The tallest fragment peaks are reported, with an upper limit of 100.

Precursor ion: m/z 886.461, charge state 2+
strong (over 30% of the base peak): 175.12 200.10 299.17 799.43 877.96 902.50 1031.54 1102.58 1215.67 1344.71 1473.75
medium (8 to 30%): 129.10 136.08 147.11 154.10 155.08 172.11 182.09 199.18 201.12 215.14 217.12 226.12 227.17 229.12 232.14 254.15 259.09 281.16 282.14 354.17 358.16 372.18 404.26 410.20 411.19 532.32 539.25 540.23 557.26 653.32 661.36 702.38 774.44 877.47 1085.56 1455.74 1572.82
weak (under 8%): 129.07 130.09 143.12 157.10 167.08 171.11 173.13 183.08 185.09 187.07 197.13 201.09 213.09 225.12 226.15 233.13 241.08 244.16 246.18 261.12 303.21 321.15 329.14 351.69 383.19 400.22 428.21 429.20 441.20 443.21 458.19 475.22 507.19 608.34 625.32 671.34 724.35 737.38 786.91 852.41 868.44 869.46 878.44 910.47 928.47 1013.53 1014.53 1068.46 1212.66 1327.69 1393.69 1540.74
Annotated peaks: y1 +R = 175.12, y2 +K = 303.21, y3 +T = 404.26, y4 +Q = 532.32, y5 +E = 661.36, y6 +L = 774.44, y7 +Q = 902.50, y8 +E = 1031.54, y9 +A = 1102.58, y10 +L = 1215.67, y10^2+ = 608.34, y11 +E = 1344.71, y12 +E = 1473.75, y12^2+ = 737.38, y13 +V = 1572.82, y13^2+ = 786.91, b2 +QA = 200.10, b3 +V = 299.17, b4 +E = 428.21, b5 +E = 557.26, y8-18 = 1013.53, y8-17 = 1014.53, y9-17 = 1085.56, y11-17 = 1327.69, y12-18 = 1455.74, b2-18 = 182.09, b2-17 = 183.08, b3-18 = 281.16, b3-17 = 282.14, b4-18 = 410.20, b4-17 = 411.19, b5-18 = 539.25, b5-17 = 540.23, b7-17 = 724.35, b8-18 = 852.41, a2 = 172.11, a4 = 400.22, int. AV-28 = 143.12, int. AV = 171.11, int. AE = 201.09, int. VE-28 = 201.12, int. VE = 229.12, int. EE-18 = 241.08, int. EE = 259.09, int. AEQ = 329.14, int. EEL-18 = 354.17, int. VEE = 358.16, int. EEL = 372.18, int. AVEE = 429.20
Ranking:
1) QAVEELAEQLEQTKR [very strong, 99%]
Mods: none
Chemical formula: C74H126N22O28
Monoisotopic mass: 1770.9112 Da
Bonds covered: 13 of 14
Source protein: Myosin-9 (MYH9, P35579)
Location: 1196-1210
Species: Homo sapiens
Neutral mass: 1770.907 Da
Residues the ladder does not order: Q1-A2

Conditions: The sample is from Homo sapiens. Experimental condition: clinical group: rheumatoid arthritis; material: CD4+ T cells; treatment: tocilizumab; time: 4 months; method: LC-MS/MS Q Exactive. MS2 fragmentation method: HCD.